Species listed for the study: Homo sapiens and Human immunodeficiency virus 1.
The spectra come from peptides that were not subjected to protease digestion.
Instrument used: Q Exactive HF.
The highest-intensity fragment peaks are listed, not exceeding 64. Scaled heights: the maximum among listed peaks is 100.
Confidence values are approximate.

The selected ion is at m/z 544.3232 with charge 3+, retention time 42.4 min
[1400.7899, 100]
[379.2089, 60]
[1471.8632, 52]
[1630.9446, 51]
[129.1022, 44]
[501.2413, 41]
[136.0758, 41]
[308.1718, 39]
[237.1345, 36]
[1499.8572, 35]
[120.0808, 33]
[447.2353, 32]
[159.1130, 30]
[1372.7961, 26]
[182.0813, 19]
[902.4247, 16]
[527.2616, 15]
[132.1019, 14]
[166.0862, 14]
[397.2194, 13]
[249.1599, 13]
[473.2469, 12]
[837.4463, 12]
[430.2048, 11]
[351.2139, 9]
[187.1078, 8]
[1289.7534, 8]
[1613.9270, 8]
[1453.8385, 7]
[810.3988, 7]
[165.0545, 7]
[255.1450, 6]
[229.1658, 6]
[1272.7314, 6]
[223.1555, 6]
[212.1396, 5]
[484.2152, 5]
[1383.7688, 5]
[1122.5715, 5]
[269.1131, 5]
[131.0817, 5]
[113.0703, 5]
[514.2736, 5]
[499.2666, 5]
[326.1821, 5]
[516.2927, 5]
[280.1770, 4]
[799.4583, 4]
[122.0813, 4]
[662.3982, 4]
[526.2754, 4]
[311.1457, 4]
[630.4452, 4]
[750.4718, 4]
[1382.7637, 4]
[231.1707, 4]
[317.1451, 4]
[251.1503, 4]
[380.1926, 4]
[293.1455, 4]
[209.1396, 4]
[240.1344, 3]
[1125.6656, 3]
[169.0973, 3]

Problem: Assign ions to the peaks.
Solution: y(1) +I at 132.10 | y(2) +V at 231.17 | y(5) +RFQ at 662.40 | y(6) +H at 799.46 | b(9) at 1125.67 | b(10) +F at 1272.73 | b(11) +Q at 1400.79 | b(12) +V at 1499.86 | b(11)-17 at 1383.77 | a(11) at 1372.80 | a(12) at 1471.86 | prec at 1630.94 | imm(F) at 120.08

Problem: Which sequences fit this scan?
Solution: LRKLFSSHRFQVI
Conf.: 99%

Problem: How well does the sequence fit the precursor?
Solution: Error in ppm: +0.6 (calculated m/z 544.3229).

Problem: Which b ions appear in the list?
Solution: b9, b10, b11 and b12.

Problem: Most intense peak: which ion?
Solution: m/z 1400.7899 corresponds to b(11), i.e. the first 11 residues (LRKLFSSHRFQ), charge 1+.